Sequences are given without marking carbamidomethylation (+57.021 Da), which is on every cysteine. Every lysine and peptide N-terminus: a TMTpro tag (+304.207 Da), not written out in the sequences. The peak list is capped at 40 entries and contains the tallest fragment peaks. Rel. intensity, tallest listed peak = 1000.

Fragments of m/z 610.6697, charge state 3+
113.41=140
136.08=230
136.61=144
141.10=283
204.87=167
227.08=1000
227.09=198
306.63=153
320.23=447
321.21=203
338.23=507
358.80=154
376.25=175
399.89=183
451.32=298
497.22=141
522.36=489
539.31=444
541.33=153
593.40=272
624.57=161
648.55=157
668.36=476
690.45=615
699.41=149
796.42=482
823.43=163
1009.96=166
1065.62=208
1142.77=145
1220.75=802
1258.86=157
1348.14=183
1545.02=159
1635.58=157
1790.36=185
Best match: AYEQEQSPAAK
Estimated confidence: confident
Modifications: only the fixed ones | Residues whose order the peaks leave open: E5-S7
Peak labels: 136.08 (imm(Y)), 376.25 (b(1)), 451.32 (y(1)), 522.36 (y(2)), 539.31 (b(2)), 593.40 (y(3)), 668.36 (b(3)), 690.45 (y(4)), 796.42 (b(4))

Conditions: The digest was prepared with trypsin. For these measurements the instrument was Orbitrap Exploris 480. Fragments with a clear isotope pattern were recalculated as singly charged ions.